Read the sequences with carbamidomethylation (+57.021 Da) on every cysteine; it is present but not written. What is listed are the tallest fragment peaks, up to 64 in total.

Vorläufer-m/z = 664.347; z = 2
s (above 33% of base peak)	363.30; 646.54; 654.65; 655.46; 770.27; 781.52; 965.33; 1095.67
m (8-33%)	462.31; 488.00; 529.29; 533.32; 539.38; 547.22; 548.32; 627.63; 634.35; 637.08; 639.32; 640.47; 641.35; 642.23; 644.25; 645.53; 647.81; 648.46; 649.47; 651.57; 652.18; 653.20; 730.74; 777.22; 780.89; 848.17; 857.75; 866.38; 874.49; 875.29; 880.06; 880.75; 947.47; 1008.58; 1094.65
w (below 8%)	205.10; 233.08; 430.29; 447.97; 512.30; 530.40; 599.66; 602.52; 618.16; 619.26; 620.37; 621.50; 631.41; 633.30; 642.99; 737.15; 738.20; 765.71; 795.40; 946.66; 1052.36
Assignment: TMSQVLEAVSEK[+6.0201] [moderate, 70%]
Labelled peaks: 205.10 = a2; 233.08 = b2; 430.29 = b4-H2O; 529.29 = b5-H2O; 539.38 = y5; 547.22 = b5; 655.46 = precursor-H2O++; 781.52 = y7; 1008.58 = y9; 1095.67 = y10

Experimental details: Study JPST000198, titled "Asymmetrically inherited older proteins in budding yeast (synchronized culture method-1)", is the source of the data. Organism(s): Saccharomyces cerevisiae. The sample: material: daughter cells; treatment: alpha-factor synchronization; time: one cell cycle after G1 release; fraction: fraction 5. The digesting enzyme was trypsin. Instrument for these spectra: LTQ Orbitrap. Low-resolution MS/MS; allow 0.5 m/z on fragment masses.